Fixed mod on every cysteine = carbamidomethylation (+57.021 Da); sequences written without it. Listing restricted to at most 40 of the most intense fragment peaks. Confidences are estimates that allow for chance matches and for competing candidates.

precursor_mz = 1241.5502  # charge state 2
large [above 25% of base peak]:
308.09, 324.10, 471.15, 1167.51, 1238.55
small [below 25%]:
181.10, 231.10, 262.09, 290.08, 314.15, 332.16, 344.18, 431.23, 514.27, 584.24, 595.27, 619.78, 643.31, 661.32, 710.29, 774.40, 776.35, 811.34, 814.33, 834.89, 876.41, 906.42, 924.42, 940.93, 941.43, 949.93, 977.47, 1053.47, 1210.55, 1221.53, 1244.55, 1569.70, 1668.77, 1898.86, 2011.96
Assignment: TCPVHDTIENAPSFVTEIYCE
Confidence: 99%
Could also be: none
Modifications: only the fixed ones | Elemental formula: C107H160N26O38S2 | Theoretical neutral mass: 2481.0828 Da | Intensity explained: 90% | Bonds covered: 13 of 20 | Source protein: OsmC family peroxiredoxin (GPY51_04025, A0A6L9JJH6) | Precursor neutral mass: 2481.086 Da | Order not shown by the fragments: T1-C2, P3-H5, P12-F14, T16-E17, C20-E21
Peak identities:
1238.55  b_11
308.09  y_2
471.15  y_3
324.10  internal-YC
1167.51  b_10
924.42  b_8
1668.77  b_15
1053.47  b_9
661.32  internal-PSFVTE
1898.86  b_17
344.18  internal-TIE
906.42  b_8-18
1244.55  y_10
431.23  internal-PSFV
710.29  b_6
811.34  b_7
941.43  b_17-17^2
290.08  y_2-18
1569.70  b_14
262.09  b_2
776.35  b_14-18^2
584.24  y_4
231.10  internal-TE
876.41  b_16-18^2
834.89  b_15^2
332.16  internal-PSF
314.15  internal-PSF-18
619.78  b_11^2
949.93  b_17^2
1210.55  a_11
595.27  b_5
814.33  y_6
940.93  b_17-18^2
1221.53  b_11-17

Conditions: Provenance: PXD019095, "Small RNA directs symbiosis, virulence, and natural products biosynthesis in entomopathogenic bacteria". Sample source (organism): Photorhabdus laumondii. Enzymatic digestion was performed using trypsin. Mass spectrometer used: Q Exactive.